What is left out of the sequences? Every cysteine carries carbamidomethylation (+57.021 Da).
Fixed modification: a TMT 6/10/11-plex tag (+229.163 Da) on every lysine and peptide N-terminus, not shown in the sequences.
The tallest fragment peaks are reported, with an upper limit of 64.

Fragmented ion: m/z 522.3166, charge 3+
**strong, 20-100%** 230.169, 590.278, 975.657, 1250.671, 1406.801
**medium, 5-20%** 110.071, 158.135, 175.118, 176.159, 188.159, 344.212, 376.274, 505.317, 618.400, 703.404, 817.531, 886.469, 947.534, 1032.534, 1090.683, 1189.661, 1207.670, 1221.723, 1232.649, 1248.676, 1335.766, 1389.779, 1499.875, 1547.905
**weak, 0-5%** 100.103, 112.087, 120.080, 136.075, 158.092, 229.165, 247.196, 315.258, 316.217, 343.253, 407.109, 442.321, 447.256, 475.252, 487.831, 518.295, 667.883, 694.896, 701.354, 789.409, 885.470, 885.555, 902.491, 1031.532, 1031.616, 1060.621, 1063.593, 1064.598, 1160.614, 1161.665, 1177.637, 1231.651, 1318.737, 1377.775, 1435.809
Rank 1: NMDKLEK
Certainty: 0.99
Elemental formula: C60[13C]12H124N13[15N]3O19S
Theoretical neutral mass: 1563.9263 Da
Bond coverage: 6 of 6
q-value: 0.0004
Measured neutral mass: 1563.928 Da
Residues whose order the peaks leave open: none
Matched peaks:
y1: 376.274
y2: 505.317
y3: 618.400
y4: 975.657
y5: 1090.683
y6: 1221.723
b1: 344.212
b2: 475.252
b3: 590.278
b4: 947.534
b5: 1060.621
b6: 1189.661
a1: 316.217
a2: 447.256
a6: 1161.665
whole tag: 230.169

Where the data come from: Organism of origin: Nematostella vectensis. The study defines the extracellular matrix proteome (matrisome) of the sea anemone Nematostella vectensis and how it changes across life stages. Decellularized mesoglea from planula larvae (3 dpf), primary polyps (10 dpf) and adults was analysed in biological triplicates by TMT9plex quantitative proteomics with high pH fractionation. Sample details: material: decellularized mesoglea (extracellular matrix). Digest: trypsin. Spectra from Q Exactive.